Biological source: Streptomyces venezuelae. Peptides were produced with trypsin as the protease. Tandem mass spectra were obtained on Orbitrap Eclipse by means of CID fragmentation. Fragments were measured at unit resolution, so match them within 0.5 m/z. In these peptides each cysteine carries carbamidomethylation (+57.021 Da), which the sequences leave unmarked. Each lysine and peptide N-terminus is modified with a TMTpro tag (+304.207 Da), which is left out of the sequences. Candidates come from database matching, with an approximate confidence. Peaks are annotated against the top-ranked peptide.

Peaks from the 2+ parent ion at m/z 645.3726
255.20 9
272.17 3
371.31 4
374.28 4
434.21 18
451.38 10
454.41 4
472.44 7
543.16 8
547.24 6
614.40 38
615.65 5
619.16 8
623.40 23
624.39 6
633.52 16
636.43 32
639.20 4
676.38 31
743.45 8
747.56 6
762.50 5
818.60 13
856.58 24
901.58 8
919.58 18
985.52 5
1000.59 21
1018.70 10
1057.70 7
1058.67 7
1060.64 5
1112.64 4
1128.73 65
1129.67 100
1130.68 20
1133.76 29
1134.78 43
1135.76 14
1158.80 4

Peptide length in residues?
Its length is 9 residues.

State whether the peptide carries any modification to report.
Modifications to report: none.

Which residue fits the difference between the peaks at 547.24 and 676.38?
The separation is 129.14, consistent with glutamate (E) at residue mass 129.04.

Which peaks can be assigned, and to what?
y2 272.17 | y3 371.31 | y4 472.44 | y6 614.40 | y7 743.45 | y8 856.58 | b1 434.21 | b2 547.24 | b3 676.38 | b4 747.56 | b5 818.60 | b6 919.58 | b7 1018.70 | y2-NH3 255.20 | y4-H2O 454.41 | b6-H2O 901.58 | b7-H2O 1000.59 | parent-H2O^2 636.43

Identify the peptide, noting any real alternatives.
ELEAATVPR 0.99

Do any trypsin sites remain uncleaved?
None were missed.